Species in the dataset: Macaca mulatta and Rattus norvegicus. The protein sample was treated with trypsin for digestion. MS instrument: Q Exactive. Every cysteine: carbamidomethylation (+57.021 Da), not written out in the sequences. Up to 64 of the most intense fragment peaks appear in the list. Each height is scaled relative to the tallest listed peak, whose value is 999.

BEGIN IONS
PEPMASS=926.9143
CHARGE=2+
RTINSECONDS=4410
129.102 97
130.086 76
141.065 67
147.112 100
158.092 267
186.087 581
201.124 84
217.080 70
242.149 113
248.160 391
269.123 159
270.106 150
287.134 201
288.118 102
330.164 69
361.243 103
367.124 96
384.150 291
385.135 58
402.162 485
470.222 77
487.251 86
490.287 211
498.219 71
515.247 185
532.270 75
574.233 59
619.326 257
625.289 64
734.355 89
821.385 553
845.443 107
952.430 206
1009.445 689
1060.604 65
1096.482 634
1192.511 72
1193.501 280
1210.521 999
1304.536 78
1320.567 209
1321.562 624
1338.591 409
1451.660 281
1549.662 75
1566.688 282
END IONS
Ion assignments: y1-H2O = 129.102 | y1-NH3 = 130.086 | y1 = 147.112 | a2 = 158.092 | b2 = 186.087 | internal TD = 217.080 | internal LQ = 242.149 | y2 = 248.160 | b3-H2O = 269.123 | b3-NH3 = 270.106 | b3 = 287.134 | internal ATD = 288.118 | internal TDL = 330.164 | y3 = 361.243 | b4-H2O = 384.150 | b4-NH3 = 385.135 | b4 = 402.162 | a5 = 487.251 | y4 = 490.287 | b5-NH3 = 498.219 | b5 = 515.247 | y5 = 619.326 | b6-H2O = 625.289 | y6 = 734.355 | y7 = 821.385 | y8 = 952.430 | y9 = 1009.445 | y10 = 1096.482 | y11-H2O = 1192.511 | y11-NH3 = 1193.501 | y11 = 1210.521 | y12-H2O = 1320.567 | y12-NH3 = 1321.562 | y12 = 1338.591 | y13 = 1451.660 | y14-NH3 = 1549.662 | y14 = 1566.688
Peptide: NATDLQNSGMSDEELTK
Confidence in the match: very high, 99%
Modified residues: none | Calculated mass: 1851.8156 Da | Explained intensity: 93% | Bonds covered: 15 of 16 | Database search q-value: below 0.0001